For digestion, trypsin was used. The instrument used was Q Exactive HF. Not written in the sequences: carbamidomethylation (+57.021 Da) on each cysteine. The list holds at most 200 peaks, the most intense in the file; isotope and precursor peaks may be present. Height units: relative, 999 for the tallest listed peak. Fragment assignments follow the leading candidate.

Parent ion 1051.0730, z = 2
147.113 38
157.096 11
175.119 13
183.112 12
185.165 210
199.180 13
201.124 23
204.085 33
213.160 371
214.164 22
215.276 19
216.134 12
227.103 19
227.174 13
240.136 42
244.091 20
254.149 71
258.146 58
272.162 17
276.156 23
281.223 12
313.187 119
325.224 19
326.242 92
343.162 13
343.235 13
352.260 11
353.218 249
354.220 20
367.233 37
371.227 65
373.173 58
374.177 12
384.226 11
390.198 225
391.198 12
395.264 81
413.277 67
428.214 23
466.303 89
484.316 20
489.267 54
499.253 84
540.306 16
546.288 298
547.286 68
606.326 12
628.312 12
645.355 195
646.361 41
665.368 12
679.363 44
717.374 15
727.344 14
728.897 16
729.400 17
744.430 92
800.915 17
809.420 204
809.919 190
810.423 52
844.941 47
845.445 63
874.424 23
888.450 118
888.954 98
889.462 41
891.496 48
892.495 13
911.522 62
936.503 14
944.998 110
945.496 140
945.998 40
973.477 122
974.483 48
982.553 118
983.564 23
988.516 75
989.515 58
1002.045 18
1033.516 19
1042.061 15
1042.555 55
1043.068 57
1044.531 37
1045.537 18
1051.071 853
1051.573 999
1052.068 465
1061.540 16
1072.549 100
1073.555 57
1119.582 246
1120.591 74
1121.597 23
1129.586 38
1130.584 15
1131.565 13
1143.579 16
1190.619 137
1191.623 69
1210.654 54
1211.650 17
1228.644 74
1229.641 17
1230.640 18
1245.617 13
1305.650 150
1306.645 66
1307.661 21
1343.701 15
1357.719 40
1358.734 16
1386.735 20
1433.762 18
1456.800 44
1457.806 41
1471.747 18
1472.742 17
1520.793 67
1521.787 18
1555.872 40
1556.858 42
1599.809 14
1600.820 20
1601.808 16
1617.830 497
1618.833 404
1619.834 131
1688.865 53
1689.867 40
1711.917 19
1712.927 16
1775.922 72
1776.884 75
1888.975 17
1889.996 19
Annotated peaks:
| m/z | ion |
|---|---|
| 147.113 | y1 |
| 276.156 | y2 |
| 390.198 | y3 |
| 489.267 | y4 |
| 546.288 | y5 |
| 645.355 | y6 |
| 744.430 | y7 |
| 891.496 | y8 |
| 1119.582 | y10 |
| 1190.619 | y11 |
| 1305.650 | y12 |
| 1433.762 | y13 |
| 717.374 | y13^2 |
| 1520.793 | y14 |
| 1617.830 | y15 |
| 809.420 | y15^2 |
| 1688.865 | y16 |
| 844.941 | y16^2 |
| 1775.922 | y17 |
| 888.450 | y17^2 |
| 1888.975 | y18 |
| 944.998 | y18^2 |
| 213.160 | b2 |
| 326.242 | b3 |
| 413.277 | b4 |
| 484.316 | b5 |
| 911.522 | b9 |
| 982.553 | b10 |
| 540.306 | b11^2 |
| 1210.654 | b12 |
| 1357.719 | b13 |
| 679.363 | b13^2 |
| 1456.800 | b14 |
| 728.897 | b14^2 |
| 1555.872 | b15 |
| 1711.917 | b17 |
| 258.146 | y2-H2O |
| 373.173 | y3-NH3 |
| 1599.809 | y15-H2O |
| 1600.820 | y15-NH3 |
| 800.915 | y15-NH3^2 |
| 395.264 | b4-H2O |
| 466.303 | b5-H2O |
| 185.165 | a2 |
| 1042.061 | parent-H2O^2 |
| 1042.555 | parent-NH3^2 |
| 1051.071 | parent^2 |
| 157.096 | int VG |
| 183.112 | int IS-H2O |
| 199.180 | int II-CO |
| 201.124 | int IS |
| 216.134 | int SK |
| 227.174 | int II |
| 244.091 | int NE |
| 254.149 | int ISA-H2O |
| 272.162 | int ISA |
| 313.187 | int PSK |
| 343.162 | int VNE |
| 384.226 | int APSK |
| 428.214 | int PSKD |
| 499.253 | int PSKDA |
| 214.164 | b2+i |
| 374.177 | y3-NH3+i |
| 391.198 | y3+i |
| 547.286 | y5+i |
| 646.361 | y6+i |
| 729.400 | b14^2+i |
| 809.919 | y15^2+i |
| 810.423 | y15^2+2i |
| 845.445 | y16^2+i |
| 888.954 | y17^2+i |
| 889.462 | y17^2+2i |
| 892.495 | y8+i |
| 945.496 | y18^2+i |
| 945.998 | y18^2+2i |
| 983.564 | b10+i |
| 1051.573 | parent^2+i |
| 1052.068 | parent^2+2i |
| 1120.591 | y10+i |
| 1121.597 | y10+2i |
| 1191.623 | y11+i |
| 1211.650 | b12+i |
| 1306.645 | y12+i |
| 1358.734 | b13+i |
| 1457.806 | b14+i |
| 1521.787 | y14+i |
| 1618.833 | y15+i |
| 1619.834 | y15+2i |
| 1689.867 | y16+i |
| 1712.927 | b17+i |
Hits:
#1 VIISAPSKDAPMFVVGVNEK	0.99
Modifications: none
Theoretical neutral mass: 2100.1289 Da
Precursor error: +1.2 ppm
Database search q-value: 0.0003
Precursor neutral mass: 2100.131 Da
Stretches of unproven order: V1-I2